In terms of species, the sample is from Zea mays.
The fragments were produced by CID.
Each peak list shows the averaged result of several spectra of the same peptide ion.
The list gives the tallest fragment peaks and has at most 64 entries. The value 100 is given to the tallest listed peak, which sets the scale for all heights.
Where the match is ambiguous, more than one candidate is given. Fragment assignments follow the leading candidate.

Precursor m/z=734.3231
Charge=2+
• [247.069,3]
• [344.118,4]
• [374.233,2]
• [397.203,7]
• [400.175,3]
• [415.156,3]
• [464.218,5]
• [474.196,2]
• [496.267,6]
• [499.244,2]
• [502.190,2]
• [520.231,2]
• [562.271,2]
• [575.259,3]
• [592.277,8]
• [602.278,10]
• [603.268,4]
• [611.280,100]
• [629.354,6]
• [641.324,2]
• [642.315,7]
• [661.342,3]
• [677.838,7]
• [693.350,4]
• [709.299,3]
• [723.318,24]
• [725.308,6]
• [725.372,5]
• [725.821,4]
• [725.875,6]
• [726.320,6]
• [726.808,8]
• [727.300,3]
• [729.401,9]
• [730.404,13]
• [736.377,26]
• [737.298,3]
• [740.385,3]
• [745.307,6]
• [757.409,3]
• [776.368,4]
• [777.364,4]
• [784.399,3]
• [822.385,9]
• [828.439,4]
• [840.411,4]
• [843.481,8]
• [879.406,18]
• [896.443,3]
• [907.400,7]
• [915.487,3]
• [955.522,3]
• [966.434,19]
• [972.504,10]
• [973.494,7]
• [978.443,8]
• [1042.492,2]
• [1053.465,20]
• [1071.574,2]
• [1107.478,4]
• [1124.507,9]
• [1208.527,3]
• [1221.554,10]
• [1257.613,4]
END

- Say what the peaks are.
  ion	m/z
y_4	464.218
y_5	592.277
y_6	723.318
y_7	822.385
y_8	879.406
y_9	966.434
y_10	1053.465
y_11	1124.507
y_12	1221.554
y_12++	611.280
b_2	247.069
b_3	344.118
b_4	415.156
b_5	502.190
b_8	745.307
y_5-NH3	575.259
y_11-NH3	1107.478
y_12-H2O++	602.278
b_8-H2O	727.300
a_5	474.196
prec-H2O++	725.308
int. PASSG	400.175
int. PASSGV	499.244
prec-H2O++ 13C	725.821
prec-H2O++ 13C2	726.320

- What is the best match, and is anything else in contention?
  DMPASSGVMQTMGR (high)

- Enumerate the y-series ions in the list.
  y4, y5, y6, y7, y8, y9, y10, y11 and y12.